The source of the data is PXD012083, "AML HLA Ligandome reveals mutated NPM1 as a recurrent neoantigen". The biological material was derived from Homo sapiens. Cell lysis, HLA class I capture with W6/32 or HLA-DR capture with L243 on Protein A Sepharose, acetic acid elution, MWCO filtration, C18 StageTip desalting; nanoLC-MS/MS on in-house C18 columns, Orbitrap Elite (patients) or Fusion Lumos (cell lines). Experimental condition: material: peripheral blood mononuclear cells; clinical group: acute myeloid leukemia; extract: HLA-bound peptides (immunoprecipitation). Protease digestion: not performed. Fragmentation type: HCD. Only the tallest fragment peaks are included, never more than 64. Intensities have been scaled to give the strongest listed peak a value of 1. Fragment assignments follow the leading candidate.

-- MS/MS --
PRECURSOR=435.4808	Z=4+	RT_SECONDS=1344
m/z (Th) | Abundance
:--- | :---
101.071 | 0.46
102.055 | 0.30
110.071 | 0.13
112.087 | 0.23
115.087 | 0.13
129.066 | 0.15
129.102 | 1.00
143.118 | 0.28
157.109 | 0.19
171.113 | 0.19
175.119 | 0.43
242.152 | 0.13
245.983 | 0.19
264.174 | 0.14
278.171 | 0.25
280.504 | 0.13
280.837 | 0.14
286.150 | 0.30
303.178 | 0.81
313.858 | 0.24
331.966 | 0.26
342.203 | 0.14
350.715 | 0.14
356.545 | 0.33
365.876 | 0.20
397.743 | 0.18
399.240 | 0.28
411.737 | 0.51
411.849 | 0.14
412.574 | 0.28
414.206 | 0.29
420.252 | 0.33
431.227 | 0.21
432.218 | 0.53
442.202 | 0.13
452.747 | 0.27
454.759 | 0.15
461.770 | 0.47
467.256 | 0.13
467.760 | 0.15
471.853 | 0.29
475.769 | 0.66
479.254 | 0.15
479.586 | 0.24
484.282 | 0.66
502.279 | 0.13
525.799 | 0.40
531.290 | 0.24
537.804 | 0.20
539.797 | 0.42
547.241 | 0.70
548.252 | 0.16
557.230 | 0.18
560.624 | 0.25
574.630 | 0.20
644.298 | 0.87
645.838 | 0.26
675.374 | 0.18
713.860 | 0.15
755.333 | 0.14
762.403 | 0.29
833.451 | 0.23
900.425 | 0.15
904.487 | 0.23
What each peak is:
| m/z | ion |
|---|---|
| 101.07 | imm Q |
| 102.06 | imm E |
| 112.09 | imm R-NH3 |
| 157.11 | b2++ |
| 175.12 | y1 |
| 278.17 | b4++ |
| 280.50 | b6+++ |
| 280.84 | b6+++ isotope |
| 286.15 | y2-NH3 |
| 303.18 | y2 |
| 342.20 | b5++ |
| 365.88 | b8+++ |
| 411.74 | b6-NH3++ |
| 414.21 | y3-H2O |
| 420.25 | b6++ |
| 431.23 | parent-NH3++++ |
| 432.22 | y3 |
| 442.20 | y7-NH3++ |
| 475.77 | b7-NH3++ |
| 479.59 | b11+++ |
| 484.28 | b7++ |
| 539.80 | b8-NH3++ |
| 547.24 | y4 |
| 644.30 | y5 |
| 645.84 | b10-NH3++ |
| 713.86 | y11++ |
| 755.33 | y6-NH3 |
| 900.43 | y7 |
Putative peptide: RRLEQRQQPDEQR (0.99)
PTMs: none | Elemental formula: C69H119N29O24 | Matched intensity: 54% | Cleavages seen: 10 of 12 | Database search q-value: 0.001 | Order not fixed by the main ion series: L3-E4